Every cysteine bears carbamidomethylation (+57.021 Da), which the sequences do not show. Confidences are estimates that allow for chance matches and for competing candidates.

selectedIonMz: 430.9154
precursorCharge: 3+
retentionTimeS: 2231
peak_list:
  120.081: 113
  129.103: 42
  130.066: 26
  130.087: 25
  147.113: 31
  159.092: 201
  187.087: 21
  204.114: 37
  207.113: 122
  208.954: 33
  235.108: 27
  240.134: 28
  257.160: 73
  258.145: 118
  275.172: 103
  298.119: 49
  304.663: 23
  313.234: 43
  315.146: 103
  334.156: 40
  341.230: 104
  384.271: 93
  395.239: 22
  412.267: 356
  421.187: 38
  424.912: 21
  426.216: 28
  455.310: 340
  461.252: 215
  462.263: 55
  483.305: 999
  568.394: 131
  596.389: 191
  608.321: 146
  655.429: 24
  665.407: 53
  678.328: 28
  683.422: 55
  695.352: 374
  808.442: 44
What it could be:
* RAIAALSFWQK [99%]
Mods: none
Calculated monoisotopic mass: 1289.7244 Da
Mass error: -0.1 ppm
Protein: TraB domain-containing protein (TRABD, Q9H4I3)
Neutral mass: 1289.724 Da
Stretches of unproven order: R1-I3
Fragment ions:
- y1, 147.113
- y2, 275.172
- y3, 461.252
- y4, 608.321
- y4++, 304.663
- y5, 695.352
- y6, 808.442
- b3, 341.230
- b4, 412.267
- b5, 483.305
- b6, 596.389
- b7, 683.422
- y1-H2O, 129.103
- y1-NH3, 130.087
- y2-H2O, 257.160
- y2-NH3, 258.145
- y5-NH3, 678.328
- b4-NH3, 395.239
- b7-H2O, 665.407
- a3, 313.234
- a4, 384.271
- a5, 455.310
- a6, 568.394
- a7, 655.429
- parent-H2O+++, 424.912
- int. SF-CO, 207.113
- int. SF, 235.108
- int. WQ, 315.146
- int. FW, 334.156
- int. SFW, 421.187
- immonium F, 120.081
- immonium W, 159.092

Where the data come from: Species: Homo sapiens. Proteolysis: trypsin. Acquired with HCD fragmentation.